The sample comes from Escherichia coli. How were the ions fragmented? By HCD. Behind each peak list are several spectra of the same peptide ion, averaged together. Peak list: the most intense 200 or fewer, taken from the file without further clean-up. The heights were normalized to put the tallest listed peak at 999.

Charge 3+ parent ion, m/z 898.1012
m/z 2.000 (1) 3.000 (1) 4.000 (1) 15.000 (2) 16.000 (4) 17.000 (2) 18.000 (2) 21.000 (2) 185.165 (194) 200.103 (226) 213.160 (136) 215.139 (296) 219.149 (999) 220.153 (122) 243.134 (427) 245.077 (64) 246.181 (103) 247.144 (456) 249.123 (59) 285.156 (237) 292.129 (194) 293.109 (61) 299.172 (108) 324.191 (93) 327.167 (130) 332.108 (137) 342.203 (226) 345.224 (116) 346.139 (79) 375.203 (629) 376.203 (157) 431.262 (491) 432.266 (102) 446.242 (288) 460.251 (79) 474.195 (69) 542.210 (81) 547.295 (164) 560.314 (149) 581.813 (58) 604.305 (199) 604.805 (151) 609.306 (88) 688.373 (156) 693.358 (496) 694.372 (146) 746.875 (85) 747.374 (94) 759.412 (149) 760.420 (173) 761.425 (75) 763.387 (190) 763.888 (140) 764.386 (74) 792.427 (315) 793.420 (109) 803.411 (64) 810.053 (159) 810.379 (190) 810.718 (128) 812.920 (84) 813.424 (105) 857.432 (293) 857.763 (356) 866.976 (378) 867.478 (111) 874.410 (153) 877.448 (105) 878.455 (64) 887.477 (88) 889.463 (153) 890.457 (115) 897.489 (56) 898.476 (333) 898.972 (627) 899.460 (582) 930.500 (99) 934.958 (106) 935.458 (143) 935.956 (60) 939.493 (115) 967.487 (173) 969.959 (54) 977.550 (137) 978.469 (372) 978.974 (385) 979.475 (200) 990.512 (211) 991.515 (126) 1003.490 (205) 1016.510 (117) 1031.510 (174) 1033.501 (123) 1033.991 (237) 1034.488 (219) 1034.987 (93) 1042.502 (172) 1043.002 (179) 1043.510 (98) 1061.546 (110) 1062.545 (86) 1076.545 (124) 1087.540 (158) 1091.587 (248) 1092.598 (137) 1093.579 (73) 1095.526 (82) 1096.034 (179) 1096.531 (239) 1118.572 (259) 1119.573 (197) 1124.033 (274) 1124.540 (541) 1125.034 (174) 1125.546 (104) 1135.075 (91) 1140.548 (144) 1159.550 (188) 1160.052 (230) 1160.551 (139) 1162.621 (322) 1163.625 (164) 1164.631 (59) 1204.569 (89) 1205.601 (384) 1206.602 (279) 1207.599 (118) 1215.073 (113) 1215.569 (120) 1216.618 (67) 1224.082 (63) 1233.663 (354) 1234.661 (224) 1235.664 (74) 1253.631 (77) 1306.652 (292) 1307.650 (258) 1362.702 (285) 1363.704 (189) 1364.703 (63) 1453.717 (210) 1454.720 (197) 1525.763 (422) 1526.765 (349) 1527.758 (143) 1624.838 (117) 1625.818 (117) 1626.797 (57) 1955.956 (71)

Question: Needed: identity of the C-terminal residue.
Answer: It is lysine (K).

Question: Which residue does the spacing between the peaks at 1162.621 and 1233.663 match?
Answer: The gap comes to 71.042. The residue that fits is alanine (A), residue mass 71.037.

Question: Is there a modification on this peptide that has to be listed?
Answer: Yes, it carries carboxymethylation on K24.

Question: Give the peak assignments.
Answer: y9 at 977.550, y10 at 1091.587, y11 at 1162.621, y11++ at 581.813, y12 at 1233.663, y13 at 1362.702, y14 at 1525.763, y14++ at 763.387, y15 at 1624.838, y15++ at 812.920, y16++ at 877.448, y17++ at 934.958, y18 at 1955.956, y18++ at 978.469, y19++ at 1042.502, y20++ at 1124.033, b2 at 247.144, b3 at 375.203, b4 at 446.242, b5 at 609.306, b21++ at 1159.550, y12-NH3 at 1216.618, y18-NH3++ at 969.959, y19-H2O++ at 1033.501, y19-NH3++ at 1033.991, y22-NH3++ at 1215.073, a2 at 219.149, int GGAV at 285.156, int VQA at 299.172, int SDE at 332.108, a2 M+1 at 220.153, b3 M+1 at 376.203, y14++ M+1 at 763.888, y14++ M+2 at 764.386, y15++ M+1 at 813.424, y17++ M+1 at 935.458, y17++ M+2 at 935.956, y18++ M+1 at 978.974, y18++ M+2 at 979.475, y19-NH3++ M+1 at 1034.488, y19-NH3++ M+2 at 1034.987, y19++ M+1 at 1043.002, y19++ M+2 at 1043.510, y10 M+1 at 1092.598, y20++ M+1 at 1124.540, y20++ M+2 at 1125.034, y20++ M+3 at 1125.546, b21++ M+1 at 1160.052, b21++ M+2 at 1160.551, y11 M+1 at 1163.625, y11 M+2 at 1164.631, y22-NH3++ M+1 at 1215.569, y12 M+1 at 1234.661, y12 M+2 at 1235.664, y13 M+1 at 1363.704, y13 M+2 at 1364.703, y14 M+1 at 1526.765, y14 M+2 at 1527.758, y15 M+1 at 1625.818, y15 M+2 at 1626.797

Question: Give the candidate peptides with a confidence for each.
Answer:
- FVQAYQSDEVYEAANKVFNGGAVK[Carboxymethyl]: very high

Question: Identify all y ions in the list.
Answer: y9, y10, y11, y12, y13, y14, y15, y16, y17, y18, y19 and y20.

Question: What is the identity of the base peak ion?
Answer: Identity of m/z 219.149: a2 - the first 2 residues (FV), charge 1+, minus CO.